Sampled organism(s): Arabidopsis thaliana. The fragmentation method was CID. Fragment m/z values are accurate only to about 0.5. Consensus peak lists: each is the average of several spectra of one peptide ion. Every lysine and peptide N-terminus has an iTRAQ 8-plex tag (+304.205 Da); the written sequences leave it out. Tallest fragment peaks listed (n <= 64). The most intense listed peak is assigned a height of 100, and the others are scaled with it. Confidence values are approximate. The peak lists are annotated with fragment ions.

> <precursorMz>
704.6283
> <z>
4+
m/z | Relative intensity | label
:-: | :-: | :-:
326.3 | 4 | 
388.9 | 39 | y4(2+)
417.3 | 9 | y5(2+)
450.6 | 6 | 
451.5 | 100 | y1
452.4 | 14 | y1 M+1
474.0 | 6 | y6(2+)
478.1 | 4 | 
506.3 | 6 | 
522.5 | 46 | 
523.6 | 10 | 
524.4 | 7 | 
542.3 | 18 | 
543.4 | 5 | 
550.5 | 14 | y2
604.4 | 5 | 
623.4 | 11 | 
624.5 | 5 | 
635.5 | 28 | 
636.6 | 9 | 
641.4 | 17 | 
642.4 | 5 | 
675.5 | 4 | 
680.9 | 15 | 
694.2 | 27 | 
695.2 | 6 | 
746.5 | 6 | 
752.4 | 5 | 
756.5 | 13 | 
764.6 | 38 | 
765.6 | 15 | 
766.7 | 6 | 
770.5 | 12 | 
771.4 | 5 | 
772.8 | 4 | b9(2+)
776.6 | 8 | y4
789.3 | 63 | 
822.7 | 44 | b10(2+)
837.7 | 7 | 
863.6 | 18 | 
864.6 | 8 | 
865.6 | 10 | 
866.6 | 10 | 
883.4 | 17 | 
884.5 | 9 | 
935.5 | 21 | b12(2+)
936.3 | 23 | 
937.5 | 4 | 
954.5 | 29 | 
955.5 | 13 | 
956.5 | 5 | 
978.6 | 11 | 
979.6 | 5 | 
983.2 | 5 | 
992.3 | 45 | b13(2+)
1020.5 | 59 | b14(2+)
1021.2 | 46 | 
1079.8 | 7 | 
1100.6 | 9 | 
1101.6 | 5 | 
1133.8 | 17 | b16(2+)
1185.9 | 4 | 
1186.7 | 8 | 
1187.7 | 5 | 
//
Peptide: WFDTNYHYIVPELGPEVK, 90%
Chemical formula: C120[13C]14H195N29[15N]2O35; Backbone bonds with an ion: 7 of 17; From protein: 5-methyltetrahydropteroyltriglutamate--homocysteine methyltransferase 2 (MS2, Q9SRV5); Position in protein: 112-129; Residues the ladder does not order: W1-I9, P11-E12, P15-E16